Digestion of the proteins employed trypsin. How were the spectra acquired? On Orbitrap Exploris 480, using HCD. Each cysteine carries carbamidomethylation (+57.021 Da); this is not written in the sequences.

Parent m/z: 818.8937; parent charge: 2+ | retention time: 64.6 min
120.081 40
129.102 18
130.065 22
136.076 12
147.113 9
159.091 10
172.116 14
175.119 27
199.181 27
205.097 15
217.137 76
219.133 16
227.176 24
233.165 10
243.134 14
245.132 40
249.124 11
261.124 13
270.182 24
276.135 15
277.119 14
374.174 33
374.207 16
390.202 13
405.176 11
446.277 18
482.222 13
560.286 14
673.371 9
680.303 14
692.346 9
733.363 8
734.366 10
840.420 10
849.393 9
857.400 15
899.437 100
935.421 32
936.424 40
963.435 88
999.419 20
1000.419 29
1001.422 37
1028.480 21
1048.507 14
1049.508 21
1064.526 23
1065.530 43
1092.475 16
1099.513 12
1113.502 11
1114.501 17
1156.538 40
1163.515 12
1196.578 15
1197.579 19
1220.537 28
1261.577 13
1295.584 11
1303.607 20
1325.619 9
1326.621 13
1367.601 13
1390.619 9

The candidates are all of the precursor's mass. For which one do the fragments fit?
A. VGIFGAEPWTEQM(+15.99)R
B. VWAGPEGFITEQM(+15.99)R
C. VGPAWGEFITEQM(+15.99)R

Which one? A, VGIFGAEPWTEQM(+15.99)R. Count of matched b and y ions: 9 for A, 2 for B and 2 for C.

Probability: 0.99
Marked peaks: 175.119 y1, 680.303 y5, 963.435 y7, 482.222 y7^2, 1092.475 y8, 1163.515 y9, 1220.537 y10, 1367.601 y11, 270.182 b3, 899.437 y7-64, 1028.480 y8-64, 1099.513 y9-64, 1156.538 y10-64, 1303.607 y11-64, 129.102 a2, 276.135 internal FGA, 405.176 internal FGAE, 120.081 immonium F, 159.091 immonium W